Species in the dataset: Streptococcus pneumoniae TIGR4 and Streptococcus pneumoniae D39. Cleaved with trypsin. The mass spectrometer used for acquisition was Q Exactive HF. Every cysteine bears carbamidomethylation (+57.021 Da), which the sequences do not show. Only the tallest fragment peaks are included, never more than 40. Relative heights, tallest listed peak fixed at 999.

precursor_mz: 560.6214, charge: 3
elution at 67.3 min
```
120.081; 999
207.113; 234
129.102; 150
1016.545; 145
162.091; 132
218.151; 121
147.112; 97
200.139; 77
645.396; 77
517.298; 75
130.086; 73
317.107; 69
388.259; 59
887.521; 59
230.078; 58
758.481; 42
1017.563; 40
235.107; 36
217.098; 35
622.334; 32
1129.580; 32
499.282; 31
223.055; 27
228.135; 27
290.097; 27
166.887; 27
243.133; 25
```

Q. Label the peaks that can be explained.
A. y1 = 147.112 | y2 = 218.151 | y4 = 388.259 | y5 = 517.298 | y6 = 645.396 | y7 = 758.481 | y8 = 887.521 | y9 = 1016.545 | b2 = 235.107 | y1-18 = 129.102 | y1-17 = 130.086 | y2-18 = 200.139 | y5-18 = 499.282 | b2-18 = 217.098 | a2 = 207.113 | int NL = 228.135 | int DN = 230.078 | int LE = 243.133 | int SSD = 290.097 | imm F = 120.081

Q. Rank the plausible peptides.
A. FSSDNLEELKEAVAK
Conf.: firm, 99%